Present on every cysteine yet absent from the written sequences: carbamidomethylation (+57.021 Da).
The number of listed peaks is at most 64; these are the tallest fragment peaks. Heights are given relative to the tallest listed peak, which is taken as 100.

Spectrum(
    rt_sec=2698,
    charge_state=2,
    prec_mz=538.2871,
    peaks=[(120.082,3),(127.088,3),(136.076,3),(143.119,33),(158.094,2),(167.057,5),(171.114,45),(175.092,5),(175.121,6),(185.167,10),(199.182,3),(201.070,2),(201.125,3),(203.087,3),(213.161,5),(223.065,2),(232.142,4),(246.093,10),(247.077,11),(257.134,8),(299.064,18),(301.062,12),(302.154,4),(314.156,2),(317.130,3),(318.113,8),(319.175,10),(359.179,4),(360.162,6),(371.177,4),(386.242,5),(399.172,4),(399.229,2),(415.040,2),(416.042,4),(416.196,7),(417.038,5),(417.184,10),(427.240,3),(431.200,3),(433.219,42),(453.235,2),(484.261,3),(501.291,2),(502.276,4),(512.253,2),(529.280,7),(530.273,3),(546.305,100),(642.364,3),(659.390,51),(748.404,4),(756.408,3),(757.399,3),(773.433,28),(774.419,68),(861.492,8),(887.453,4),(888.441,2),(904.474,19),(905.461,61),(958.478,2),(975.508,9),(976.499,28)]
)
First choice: VAMN[Deamidated]ILNSGR
Chance of being right: 99%
Formula: C44H78N14O15S | Precursor mass error: +9.7 ppm | Matched intensity: 73% | Cleavages seen: 9 of 9 | Residues whose order the peaks leave open: none
Labelled peaks: 143.119 (a2) | 158.094 (y1-NH3) | 171.114 (b2) | 175.092 (internal-AM-CO) | 175.121 (y1) | 203.087 (internal-AM) | 232.142 (y2) | 247.077 (internal-MN[Deamidated]) | 302.154 (b3) | 318.113 (internal-AMN[Deamidated]) | 319.175 (y3) | 360.162 (internal-MN[Deamidated]I) | 399.172 (b4-H2O) | 416.196 (y4-NH3) | 417.184 (b4) | 431.200 (internal-AMN[Deamidated]I) | 433.219 (y4) | 453.235 (y8^2) | 502.276 (a5) | 529.280 (prec-H2O^2) | 530.273 (b5) | 546.305 (y5) | 642.364 (y6-NH3) | 659.390 (y6) | 756.408 (y7-H2O) | 757.399 (b7) | 774.419 (y7) | 887.453 (y8-H2O) | 888.441 (y8-NH3) | 905.461 (y8) | 976.499 (y9)

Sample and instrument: The sample comes from Homo sapiens. For digestion, trypsin was used. Ion dissociation was performed by HCD.